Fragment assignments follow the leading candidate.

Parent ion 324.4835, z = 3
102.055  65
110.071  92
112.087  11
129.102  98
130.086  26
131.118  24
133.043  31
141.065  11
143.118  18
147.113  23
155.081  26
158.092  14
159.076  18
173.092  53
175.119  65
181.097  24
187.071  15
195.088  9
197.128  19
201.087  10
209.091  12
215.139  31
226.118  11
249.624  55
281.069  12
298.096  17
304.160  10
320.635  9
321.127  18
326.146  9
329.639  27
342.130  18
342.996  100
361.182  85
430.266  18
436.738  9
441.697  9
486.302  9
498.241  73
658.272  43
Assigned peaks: 175.119: y1, 304.160: y2, 361.182: y3, 181.097: y3²⁺, 498.241: y4, 249.624: y4²⁺, 658.272: y5, 329.639: y5²⁺, 201.087: b2, 158.092: y1-NH3, 320.635: y5-H2O²⁺, 321.127: y5-NH3²⁺, 441.697: y7-H2O²⁺, 173.092: a2, 159.076: internal GE-CO, 187.071: internal GE, 195.088: internal HG, 298.096: internal C[+57.0215]H, 102.055: imm(E), 110.071: imm(H), 112.087: imm(R-NH3), 133.043: imm(C(cam))
Putative IDs: {"AELC[+57.0215]HGER": 0.99}
Chemical formula: C38H62N14O14S
Theoretical neutral mass: 970.4291 Da
Matched intensity: 61%
Cleavages seen: 6 of 7
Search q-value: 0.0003
Observed mass: 970.429 Da

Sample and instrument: Source species: Arabidopsis thaliana. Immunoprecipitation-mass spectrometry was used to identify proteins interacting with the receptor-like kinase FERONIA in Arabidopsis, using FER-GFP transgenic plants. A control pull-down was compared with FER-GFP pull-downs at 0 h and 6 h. The sample: genotype: FER-GFP transgenic; treatment: FER-GFP pull-down. Protease used: trypsin. How were the spectra acquired? On Q Exactive Plus, using HCD.